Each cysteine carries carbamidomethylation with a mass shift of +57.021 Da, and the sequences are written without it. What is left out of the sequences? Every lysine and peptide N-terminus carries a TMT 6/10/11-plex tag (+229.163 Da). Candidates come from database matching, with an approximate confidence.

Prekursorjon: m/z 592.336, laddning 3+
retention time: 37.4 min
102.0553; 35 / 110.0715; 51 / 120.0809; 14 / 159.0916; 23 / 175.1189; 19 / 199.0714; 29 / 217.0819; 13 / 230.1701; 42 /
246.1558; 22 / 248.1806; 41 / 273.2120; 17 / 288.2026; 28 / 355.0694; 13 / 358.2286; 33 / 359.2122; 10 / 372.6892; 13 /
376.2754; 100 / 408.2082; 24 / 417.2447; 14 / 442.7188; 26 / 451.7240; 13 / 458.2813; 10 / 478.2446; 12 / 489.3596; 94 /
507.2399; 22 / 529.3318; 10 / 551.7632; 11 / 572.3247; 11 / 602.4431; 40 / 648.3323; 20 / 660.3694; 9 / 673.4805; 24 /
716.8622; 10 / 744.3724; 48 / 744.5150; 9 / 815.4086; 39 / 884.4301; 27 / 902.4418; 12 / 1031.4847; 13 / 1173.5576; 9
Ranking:
1. EVNGDASEAALLK (0.99)
Mods: only the fixed ones
Monoisotopic mass: 1773.9878 Da
Cleavages seen: 11 of 12
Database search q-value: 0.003
Stretches of unproven order: G4-D5
Identified fragments: 376.2754 is y1, 489.3596 is y2, 744.3724 is b5, 230.1701 is intact tag, 602.4431 is y3, 815.4086 is b6, 102.0553 is imm E, 199.0714 is internal SE-H2O, 884.4301 is b7-H2O, 673.4805 is y4, 217.0819 is internal SE, 1031.4847 is b8, 902.4418 is b7, 572.3247 is b3, 359.2122 is b1, 458.2813 is b2, 744.5150 is y5, 1173.5576 is b10

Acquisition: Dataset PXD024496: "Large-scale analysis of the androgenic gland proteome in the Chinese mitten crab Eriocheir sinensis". Organism(s): Eriocheir sinensis. Proteolytic enzyme: trypsin. The spectra come from Q Exactive HF, and fragmentation was by HCD.